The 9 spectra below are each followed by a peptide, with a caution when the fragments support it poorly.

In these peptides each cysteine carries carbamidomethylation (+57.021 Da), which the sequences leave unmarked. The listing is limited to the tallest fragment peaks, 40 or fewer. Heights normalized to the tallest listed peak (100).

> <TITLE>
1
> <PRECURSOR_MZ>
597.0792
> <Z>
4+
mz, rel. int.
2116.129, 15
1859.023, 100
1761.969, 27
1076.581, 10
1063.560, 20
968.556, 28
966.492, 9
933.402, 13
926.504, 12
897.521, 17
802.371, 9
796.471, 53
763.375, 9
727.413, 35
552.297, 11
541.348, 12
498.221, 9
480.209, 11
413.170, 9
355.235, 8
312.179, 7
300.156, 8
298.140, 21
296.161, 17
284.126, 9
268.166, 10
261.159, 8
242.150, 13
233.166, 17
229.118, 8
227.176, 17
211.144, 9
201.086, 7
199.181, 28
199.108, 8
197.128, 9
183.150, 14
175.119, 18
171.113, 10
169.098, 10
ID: GVLGAEPPIKDVFEHPTPAALAR, 60%; alternatively something else, 40%
Observed mass: 2384.288 Da
Peak identities:
175.119 → y1
242.150 → int LGA
296.161 → int PTP
298.140 → int AEP
796.471 → y8
1761.969 → y16
1859.023 → y17
2116.129 → y20

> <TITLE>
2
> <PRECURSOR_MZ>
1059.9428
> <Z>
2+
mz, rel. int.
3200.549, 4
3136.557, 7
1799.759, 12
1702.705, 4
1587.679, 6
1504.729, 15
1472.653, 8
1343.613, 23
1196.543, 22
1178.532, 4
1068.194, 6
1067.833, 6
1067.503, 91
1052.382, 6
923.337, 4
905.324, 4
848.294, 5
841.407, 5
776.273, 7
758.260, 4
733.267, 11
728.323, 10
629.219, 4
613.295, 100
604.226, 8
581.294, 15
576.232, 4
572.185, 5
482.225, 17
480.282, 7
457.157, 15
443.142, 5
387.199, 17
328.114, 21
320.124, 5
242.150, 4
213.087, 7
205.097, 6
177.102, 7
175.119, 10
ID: GFDPDDEFEPELDPEPDR, 99%
Formula: C92H127N21O37; Taxon: Streptomyces rimosus; Observed mass: 2117.871 Da; Stretches of unproven order: G1-F2, P10-E11, P14-E15, P16-D17
Peak identities:
175.119 → y1
177.102 → a2
205.097 → b2
213.087 → int DP
320.124 → b3
328.114 → int DPD
387.199 → y3
443.142 → int DPDD
457.157 → int PDDE
604.226 → int PDDEF
613.295 → y5
629.219 → b6-H2O
728.323 → y6
733.267 → int PDDEFE
758.260 → b7-H2O
776.273 → b7
841.407 → y7
905.324 → b8-H2O
923.337 → b8
1052.382 → b9
1067.503 → y9
1178.532 → y10-H2O
1196.543 → y10
1343.613 → y11
1472.653 → y12
1587.679 → y13
1702.705 → y14
1799.759 → y15

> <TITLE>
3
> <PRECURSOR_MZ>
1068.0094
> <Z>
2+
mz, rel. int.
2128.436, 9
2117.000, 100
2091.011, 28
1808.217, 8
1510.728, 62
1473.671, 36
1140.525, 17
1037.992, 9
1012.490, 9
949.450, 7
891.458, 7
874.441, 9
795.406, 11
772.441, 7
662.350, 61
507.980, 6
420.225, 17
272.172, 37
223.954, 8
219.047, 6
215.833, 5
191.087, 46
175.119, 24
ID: THTLGDVRDEHPDLESGTR, 90%
Formula: C87H139N29O34; Taxon: Streptomyces rimosus; Observed mass: 2134.004 Da; Stretches of unproven order: T1-D6, V7-D9, E10-H11, P12-D13, L14-E15, S16-T18
Peak identities:
175.119 → y1
420.225 → y4
662.350 → y6
874.441 → y8
1140.525 → y10
1473.671 → b13
1510.728 → y13

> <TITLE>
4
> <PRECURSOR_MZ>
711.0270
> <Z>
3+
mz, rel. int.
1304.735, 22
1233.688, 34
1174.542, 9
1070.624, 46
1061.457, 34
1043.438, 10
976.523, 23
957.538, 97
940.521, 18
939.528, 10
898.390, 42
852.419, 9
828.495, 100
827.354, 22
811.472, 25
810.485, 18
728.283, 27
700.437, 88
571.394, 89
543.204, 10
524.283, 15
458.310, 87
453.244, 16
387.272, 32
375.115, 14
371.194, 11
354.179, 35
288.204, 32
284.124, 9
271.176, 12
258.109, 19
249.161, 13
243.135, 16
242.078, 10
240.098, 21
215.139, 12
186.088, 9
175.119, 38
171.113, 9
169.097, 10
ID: GSDDPAGQVAYLEQEIAVLR, 99%
Formula: C92H147N25O33; Taxon: Streptomyces rimosus; Observed mass: 2130.059 Da; Stretches of unproven order: G1-D4, P5-A6, G7-Q8
Peak identities:
169.097 → int PA
171.113 → int VA
175.119 → y1
186.088 → int GQ
215.139 → int LE-CO
240.098 → int EQ-H2O
242.078 → b3-H2O
243.135 → int LE
258.109 → int EQ
271.176 → y2-NH3
284.124 → int DPA
288.204 → y2
354.179 → int PAGQ
371.194 → int LEQ
375.115 → b4
387.272 → y3
453.244 → int PAGQV
458.310 → y4
524.283 → int PAGQVA
543.204 → b6
571.394 → y5
700.437 → y6
728.283 → b8
810.485 → y7-H2O
811.472 → y7-NH3
827.354 → b9
828.495 → y7
898.390 → b10
939.528 → y8-H2O
957.538 → y8
1043.438 → b11-H2O
1061.457 → b11
1070.624 → y9
1174.542 → b12
1233.688 → y10
1304.735 → y11

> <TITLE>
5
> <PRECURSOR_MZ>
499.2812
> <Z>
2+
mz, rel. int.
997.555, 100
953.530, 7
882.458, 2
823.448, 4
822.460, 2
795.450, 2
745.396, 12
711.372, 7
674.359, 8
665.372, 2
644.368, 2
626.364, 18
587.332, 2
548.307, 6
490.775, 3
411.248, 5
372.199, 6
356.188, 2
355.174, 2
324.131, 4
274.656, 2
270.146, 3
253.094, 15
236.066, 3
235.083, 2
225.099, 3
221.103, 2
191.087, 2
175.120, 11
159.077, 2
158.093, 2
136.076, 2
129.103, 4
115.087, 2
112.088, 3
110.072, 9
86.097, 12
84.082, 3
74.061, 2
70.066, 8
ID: TGGRPPVSAR, 90%
Formula: C41H72N16O13; Taxon: Streptomyces rimosus; Observed mass: 996.548 Da; Stretches of unproven order: T1-G2, G3-R4, P5-V7, S8-A9
Peak identities:
70.066 → imm P
74.061 → a1
112.088 → imm R-NH3
158.093 → y1-NH3
159.077 → b2
175.120 → y1
355.174 → b4-NH3
372.199 → b4
626.364 → y6
665.372 → b7
795.450 → a9
822.460 → y8-NH3
823.448 → b9
997.555 → prec

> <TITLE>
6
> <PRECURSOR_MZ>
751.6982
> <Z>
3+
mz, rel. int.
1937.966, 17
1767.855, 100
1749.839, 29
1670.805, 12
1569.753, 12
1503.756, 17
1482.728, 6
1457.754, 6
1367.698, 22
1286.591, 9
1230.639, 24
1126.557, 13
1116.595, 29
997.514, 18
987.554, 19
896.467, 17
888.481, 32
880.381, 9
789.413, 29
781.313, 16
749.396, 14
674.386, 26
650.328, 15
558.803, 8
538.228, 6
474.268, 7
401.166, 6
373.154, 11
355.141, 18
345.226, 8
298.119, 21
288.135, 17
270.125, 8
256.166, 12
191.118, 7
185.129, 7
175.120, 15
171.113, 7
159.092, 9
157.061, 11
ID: EWGLPTSDHNEVVDSLEAVR, 99%
Formula: C97H149N27O35; Taxon: Streptomyces rimosus; Observed mass: 2252.073 Da; Stretches of unproven order: E1-W2, S15-L16, A18-V19
Peak identities:
159.092 → imm W
171.113 → int GL
175.120 → y1
288.135 → a2
298.119 → b2-H2O
345.226 → y3
355.141 → b3-H2O
373.154 → b3
401.166 → int PTSD
474.268 → y4
538.228 → int PTSDH
558.803 → y10^2
674.386 → y6
789.413 → y7
888.481 → y8
987.554 → y9
1116.595 → y10
1230.639 → y11
1367.698 → y12
1482.728 → y13
1569.753 → y14
1670.805 → y15
1749.839 → y16-H2O
1767.855 → y16
1937.966 → y18

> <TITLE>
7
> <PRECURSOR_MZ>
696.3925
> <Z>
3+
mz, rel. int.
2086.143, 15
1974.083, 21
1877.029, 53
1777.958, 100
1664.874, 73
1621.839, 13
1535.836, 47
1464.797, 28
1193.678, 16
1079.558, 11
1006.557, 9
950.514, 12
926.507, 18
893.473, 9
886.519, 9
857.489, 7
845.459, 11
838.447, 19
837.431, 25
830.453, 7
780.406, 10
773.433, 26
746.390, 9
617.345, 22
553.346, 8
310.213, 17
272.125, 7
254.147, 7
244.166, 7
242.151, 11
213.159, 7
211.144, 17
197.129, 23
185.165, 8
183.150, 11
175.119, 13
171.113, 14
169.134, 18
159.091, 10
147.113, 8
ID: LPVLEAAAEAAGRPTPAVTPR, 90%
Formula: C92H155N27O28; Taxon: Streptomyces rimosus; Observed mass: 2086.156 Da; Stretches of unproven order: A7-E9, A10-P20
Peak identities:
169.134 → int PV-CO
171.113 → int AV
175.119 → y1
183.150 → a2
185.165 → int VL-CO
197.129 → int PV
211.144 → b2
213.159 → int VL
272.125 → int EAA
310.213 → b3
1193.678 → y12
1464.797 → y15
1535.836 → y16
1664.874 → y17
1777.958 → y18
1877.029 → y19
1974.083 → y20

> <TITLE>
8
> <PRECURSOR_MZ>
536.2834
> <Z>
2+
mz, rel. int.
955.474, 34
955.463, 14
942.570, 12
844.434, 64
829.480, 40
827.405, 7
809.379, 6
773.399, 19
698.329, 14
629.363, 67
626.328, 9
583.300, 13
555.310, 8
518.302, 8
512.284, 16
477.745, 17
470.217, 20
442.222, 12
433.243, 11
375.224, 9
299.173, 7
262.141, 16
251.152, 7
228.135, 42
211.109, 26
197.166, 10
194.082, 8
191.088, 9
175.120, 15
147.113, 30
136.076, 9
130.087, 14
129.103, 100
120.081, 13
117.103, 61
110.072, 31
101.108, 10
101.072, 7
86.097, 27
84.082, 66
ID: VQAFNHLDK, 99%
Formula: C48H74N14O14; Taxon: Streptomyces rimosus; Observed mass: 1070.552 Da; Stretches of unproven order: V1-Q2
Peak identities:
84.082 → imm K-NH3
86.097 → imm L/I
101.072 → imm Q
101.108 → imm K
110.072 → imm H
120.081 → imm F
129.103 → y1-H2O
130.087 → y1-NH3
147.113 → y1
211.109 → b2-NH3
228.135 → b2
262.141 → y2
299.173 → b3
375.224 → y3
470.217 → int AFNH
477.745 → y8-H2O^2
512.284 → y4
626.328 → y5
773.399 → y6
827.405 → y7-NH3
844.434 → y7
955.463 → y8-NH3

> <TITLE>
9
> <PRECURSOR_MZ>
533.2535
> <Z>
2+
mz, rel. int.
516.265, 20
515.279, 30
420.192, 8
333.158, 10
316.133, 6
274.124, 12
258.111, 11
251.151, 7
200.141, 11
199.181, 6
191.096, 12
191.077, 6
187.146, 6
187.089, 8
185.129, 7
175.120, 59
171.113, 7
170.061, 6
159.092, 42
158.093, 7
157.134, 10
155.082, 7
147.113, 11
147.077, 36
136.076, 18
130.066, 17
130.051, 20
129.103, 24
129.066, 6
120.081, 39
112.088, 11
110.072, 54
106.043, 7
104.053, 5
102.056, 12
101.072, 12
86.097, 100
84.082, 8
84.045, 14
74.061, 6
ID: AGEQLFSWQ, 95%
Formula: C49H68N12O15; Taxon: Streptomyces rimosus; Observed mass: 1064.492 Da; Stretches of unproven order: A1-G2, Q4-F6
Peak identities:
84.045 → imm E-H2O
86.097 → imm L/I
101.072 → a2
102.056 → imm E
120.081 → imm F
129.066 → b2
130.051 → y1-NH3
147.077 → y1
159.092 → imm W
258.111 → b3
316.133 → y2-NH3
333.158 → y2
420.192 → y3

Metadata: The material is from Streptomyces rimosus subsp. rimosus. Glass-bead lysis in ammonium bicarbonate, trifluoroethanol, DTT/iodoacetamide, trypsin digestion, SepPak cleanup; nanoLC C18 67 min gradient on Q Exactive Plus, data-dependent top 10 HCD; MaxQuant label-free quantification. The sample was digested using trypsin. Charge deconvolution was applied to those fragments whose charge was readable.